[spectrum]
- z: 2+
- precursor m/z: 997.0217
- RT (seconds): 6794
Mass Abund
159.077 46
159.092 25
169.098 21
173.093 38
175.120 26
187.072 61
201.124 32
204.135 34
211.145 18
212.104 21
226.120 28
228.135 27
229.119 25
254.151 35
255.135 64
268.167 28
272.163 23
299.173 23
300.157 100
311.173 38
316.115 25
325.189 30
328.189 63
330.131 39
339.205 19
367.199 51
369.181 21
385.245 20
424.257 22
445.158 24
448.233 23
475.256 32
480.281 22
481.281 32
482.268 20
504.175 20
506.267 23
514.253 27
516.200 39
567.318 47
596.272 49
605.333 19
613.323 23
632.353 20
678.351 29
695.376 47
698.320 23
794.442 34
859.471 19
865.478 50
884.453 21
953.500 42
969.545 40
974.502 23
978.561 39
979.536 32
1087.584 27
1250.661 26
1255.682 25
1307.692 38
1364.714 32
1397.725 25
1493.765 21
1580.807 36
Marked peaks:
y2 +GK 204.14
y3 +Y 367.20
y4 +L 480.28
y5 +S 567.32
y6 +Q 695.38
y7 +V 794.44
y8 +A 865.48
y9 +L 978.56
y12 +DDV 1307.69
y13 +W 1493.77
y14 +S 1580.81
b2 +DA 187.07
b3 +L 300.16
y6-NH3 678.35
b5-H2O 482.27
a2 159.08
a3 272.16
int. AVQ 299.17
int. DVL 328.19
int. DDV 330.13
int. ALLS 385.25
int. SWDD 504.18
imm W 159.09
Suggested sequence: DALLSWDDVLAVQSLYGK (0.99)
PTMs: none; Formula: C91H141N21O29; Calculated monoisotopic mass: 1992.0204 Da; Precursor error: +4.2 ppm; Matched intensity: 43%; Organism: Homo sapiens; Neutral mass: 1992.029 Da

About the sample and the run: The sample was sourced from Homo sapiens. Experimental condition: material: decellularized lung tissue. Proteins were subjected to digestion with trypsin. Measured on Orbitrap Fusion Lumos (HCD).